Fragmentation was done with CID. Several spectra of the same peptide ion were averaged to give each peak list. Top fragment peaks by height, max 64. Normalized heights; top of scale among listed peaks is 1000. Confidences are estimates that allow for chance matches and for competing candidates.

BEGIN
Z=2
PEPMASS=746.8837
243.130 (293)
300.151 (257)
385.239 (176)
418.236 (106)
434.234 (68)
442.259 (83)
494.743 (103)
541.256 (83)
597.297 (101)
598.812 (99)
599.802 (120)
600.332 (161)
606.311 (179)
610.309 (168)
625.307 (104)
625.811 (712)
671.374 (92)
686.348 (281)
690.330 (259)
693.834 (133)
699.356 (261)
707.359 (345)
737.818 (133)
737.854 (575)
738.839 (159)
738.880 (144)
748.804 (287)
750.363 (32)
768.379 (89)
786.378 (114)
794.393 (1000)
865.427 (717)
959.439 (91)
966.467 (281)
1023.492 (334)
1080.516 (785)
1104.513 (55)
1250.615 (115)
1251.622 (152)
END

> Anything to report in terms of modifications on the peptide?
No.

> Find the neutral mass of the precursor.
1491.753 Da, obtained as 2 × (m/z − 1.00728).

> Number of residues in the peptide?
Residue count: 16.

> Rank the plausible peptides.
IEGLGGTASTSTATAR
Confidence in the match: 0.99

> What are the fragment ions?
794.393 is y8, 1080.516 is y12, 865.427 is y9, 625.811 is y14++, 707.359 is y7, 1023.492 is y11, 243.130 is b2, 966.467 is y10, 699.356 is b8, 690.330 is y15++, 300.151 is b3, 606.311 is y6, 610.309 is b7-H2O, 1251.622 is y14 isotope, 1250.615 is y14, 786.378 is b9, 418.236 is y4, 597.297 is y13++, 768.379 is b9-H2O

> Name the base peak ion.
The peak at m/z 794.393 belongs to y8, i.e. the last 8 residues (STSTATAR), charge 1+.

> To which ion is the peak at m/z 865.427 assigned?
m/z 865.427 corresponds to y9, i.e. the last 9 residues (ASTSTATAR), charge 1+.

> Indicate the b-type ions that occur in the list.
b2, b3, b8 and b9.